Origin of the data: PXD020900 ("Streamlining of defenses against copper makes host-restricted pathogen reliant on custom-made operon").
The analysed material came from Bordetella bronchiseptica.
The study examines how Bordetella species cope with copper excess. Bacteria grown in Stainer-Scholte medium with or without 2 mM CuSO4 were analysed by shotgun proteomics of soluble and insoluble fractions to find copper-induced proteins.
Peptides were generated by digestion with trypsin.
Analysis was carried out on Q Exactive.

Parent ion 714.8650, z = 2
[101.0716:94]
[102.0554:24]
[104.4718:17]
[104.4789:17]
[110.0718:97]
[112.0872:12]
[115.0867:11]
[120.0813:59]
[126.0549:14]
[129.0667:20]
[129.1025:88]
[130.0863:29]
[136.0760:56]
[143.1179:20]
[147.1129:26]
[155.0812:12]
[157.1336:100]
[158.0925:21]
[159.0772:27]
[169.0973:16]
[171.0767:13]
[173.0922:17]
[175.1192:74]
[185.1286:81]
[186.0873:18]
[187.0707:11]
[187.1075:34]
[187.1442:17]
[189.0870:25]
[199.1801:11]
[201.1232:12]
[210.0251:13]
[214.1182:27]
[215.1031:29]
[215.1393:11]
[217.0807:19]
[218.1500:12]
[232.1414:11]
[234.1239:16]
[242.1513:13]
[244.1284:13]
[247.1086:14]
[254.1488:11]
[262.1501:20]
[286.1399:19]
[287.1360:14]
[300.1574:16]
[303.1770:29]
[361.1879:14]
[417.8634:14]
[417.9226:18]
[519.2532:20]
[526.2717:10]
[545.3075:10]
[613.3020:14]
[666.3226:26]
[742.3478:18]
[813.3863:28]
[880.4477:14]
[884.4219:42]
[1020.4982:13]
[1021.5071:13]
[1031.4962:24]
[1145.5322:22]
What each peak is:
175.1192 y1 +R
526.2717 y4 +HVD
613.3020 y5 +S
742.3478 y6 +E
813.3863 y7 +A
884.4219 y8 +A
1031.4962 y9 +F
1145.5322 y10 +N
185.1286 b2 +AI
545.3075 b5 +VNF
158.0925 y1-NH3
157.1336 a2
361.1879 int(VNF)
102.0554 immonium E
110.0718 immonium H
112.0872 immonium R-NH3
120.0813 immonium F
Likeliest peptide: AIVNFAAESHVDR (near certain, 99%)
Mods: none; Mass error: -0.2 ppm; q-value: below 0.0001; Organism: Bordetella bronchiseptica; Measured neutral mass: 1427.715 Da
Probable co-eluting peptide: SEQGM(ox)TLFTDAGR [z=2] - b2 217.0807, y2 232.1414, y3 303.1770, y5 519.2532, y6 666.3226, y8 880.4477